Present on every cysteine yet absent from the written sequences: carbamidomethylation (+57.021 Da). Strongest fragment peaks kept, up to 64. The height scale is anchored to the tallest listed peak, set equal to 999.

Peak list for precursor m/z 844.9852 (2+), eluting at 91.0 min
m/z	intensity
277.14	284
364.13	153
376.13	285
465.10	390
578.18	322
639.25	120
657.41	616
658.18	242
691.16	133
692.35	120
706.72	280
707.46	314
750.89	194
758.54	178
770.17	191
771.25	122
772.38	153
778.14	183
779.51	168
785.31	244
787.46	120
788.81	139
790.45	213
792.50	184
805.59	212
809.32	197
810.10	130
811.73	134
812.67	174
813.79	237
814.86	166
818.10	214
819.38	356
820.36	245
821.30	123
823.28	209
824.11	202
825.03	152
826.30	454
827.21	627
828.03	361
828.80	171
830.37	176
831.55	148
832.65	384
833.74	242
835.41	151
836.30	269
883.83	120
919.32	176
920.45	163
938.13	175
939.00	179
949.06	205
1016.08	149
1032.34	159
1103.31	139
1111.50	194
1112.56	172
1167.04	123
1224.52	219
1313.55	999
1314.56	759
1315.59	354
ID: IYVPIALEVLITCGK
Estimated confidence: near certain, 99%
Modifications: only the fixed ones; Theoretical neutral mass: 1687.9583 Da; Share of listed intensity explained: 35%; Bonds covered: 9 of 14; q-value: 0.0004; Precursor neutral mass: 1687.956 Da; Order not fixed by the main ion series: I1-Y2, P4-A6, C13-K15
Peak annotations: 364.13 = y3 | 465.10 = y4 | 578.18 = y5 | 691.16 = y6 | 790.45 = y7 | 919.32 = y8 | 1032.34 = y9 | 1313.55 = y12 | 277.14 = b2 | 376.13 = b3 | 1111.50 = b10 | 1224.52 = b11 | 772.38 = y7-H2O | 639.25 = b6-H2O | 657.41 = b6 or y12++ | 1112.56 = b10 iso1 | 1314.56 = y12 iso1

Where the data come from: The digestion used trypsin. Fragmentation technique: CID. Fragments were measured at unit resolution, so match them within 0.5 m/z.